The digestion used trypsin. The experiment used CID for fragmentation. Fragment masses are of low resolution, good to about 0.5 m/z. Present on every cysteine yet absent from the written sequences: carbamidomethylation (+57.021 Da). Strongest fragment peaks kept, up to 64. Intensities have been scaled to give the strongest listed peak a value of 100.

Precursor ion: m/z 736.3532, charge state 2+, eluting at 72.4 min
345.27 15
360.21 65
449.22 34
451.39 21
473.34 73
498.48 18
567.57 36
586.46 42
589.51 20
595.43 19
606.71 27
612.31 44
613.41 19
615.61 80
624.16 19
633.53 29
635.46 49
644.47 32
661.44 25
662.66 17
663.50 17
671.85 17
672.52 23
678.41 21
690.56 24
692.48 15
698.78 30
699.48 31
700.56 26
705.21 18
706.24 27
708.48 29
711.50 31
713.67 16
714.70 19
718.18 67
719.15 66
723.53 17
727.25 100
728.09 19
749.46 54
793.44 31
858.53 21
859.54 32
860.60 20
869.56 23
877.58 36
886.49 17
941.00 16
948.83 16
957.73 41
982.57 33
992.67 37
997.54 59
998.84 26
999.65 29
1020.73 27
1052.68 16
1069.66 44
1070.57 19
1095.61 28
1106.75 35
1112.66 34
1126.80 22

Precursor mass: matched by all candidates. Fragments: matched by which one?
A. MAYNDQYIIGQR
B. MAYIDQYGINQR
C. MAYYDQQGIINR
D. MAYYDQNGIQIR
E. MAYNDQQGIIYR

A fits best. Ion types: b and y; matched: 13 for A, 2 for B, 6 for C, 6 for D and 8 for E.

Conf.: 99%
Fragment matches:
727.25 → p-H2O^2
473.34 → y(4)
360.21 → y(3)
749.46 → y(6)
635.46 → y(10)^2
586.46 → y(5)
992.67 → y(8)
877.58 → y(7)
1106.75 → y(9)
1112.66 → b(9)
999.65 → b(8)
1095.61 → b(9)-NH3
706.24 → b(6)-NH3
595.43 → b(5)
705.21 → b(6)-H2O
723.53 → b(6)
886.49 → b(7)